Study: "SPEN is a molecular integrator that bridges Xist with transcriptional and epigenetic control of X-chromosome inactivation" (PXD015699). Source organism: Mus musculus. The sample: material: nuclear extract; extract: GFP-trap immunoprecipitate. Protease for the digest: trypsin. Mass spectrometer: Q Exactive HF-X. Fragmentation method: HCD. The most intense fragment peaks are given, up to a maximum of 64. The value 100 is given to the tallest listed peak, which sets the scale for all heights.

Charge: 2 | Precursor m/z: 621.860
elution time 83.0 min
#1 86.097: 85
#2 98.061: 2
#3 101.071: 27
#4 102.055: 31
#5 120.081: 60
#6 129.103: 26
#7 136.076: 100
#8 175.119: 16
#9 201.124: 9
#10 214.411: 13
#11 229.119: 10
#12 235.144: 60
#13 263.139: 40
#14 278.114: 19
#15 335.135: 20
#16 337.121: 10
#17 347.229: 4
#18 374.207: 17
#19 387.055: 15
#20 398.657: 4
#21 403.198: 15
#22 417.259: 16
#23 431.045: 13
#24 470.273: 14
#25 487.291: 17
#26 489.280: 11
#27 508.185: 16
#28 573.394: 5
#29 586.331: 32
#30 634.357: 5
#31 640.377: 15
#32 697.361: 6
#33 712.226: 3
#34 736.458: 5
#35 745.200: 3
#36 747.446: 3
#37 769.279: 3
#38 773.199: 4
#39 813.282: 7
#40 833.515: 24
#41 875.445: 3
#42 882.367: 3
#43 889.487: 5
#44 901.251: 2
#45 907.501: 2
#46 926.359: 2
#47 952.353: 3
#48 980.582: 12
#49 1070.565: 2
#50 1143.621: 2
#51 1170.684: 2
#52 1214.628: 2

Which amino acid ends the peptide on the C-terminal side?
Lysine, i.e. K.

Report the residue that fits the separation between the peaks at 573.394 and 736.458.
The distance between the peaks is 163.064, which fits the residue mass of tyrosine (Y), 163.063.

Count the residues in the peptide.
The peptide is 10 residues long.

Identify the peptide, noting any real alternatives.
VYFPYLLISK (0.99)

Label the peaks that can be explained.
y3 +ISK at 347.229; y5 +LL at 573.394; y6 +Y at 736.458; y7 +P at 833.515; y7^2+ at 417.259; y8 +F at 980.582; b2 +VY at 263.139; y1-H2O at 129.103; a2 at 235.144; int. IS at 201.124; int. PYL at 374.207; int. PYLL at 487.291; imm. L/I at 86.097; imm. F at 120.081; imm. Y at 136.076

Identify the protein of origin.
DNA polymerase delta catalytic subunit (Pold1, P52431), residues 795 to 804.

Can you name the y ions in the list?
y3, y5, y6, y7 and y8.

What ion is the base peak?
What appears at m/z 136.076 is imm. Y, namely the immonium ion of tyrosine.

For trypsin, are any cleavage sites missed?
Count: 0.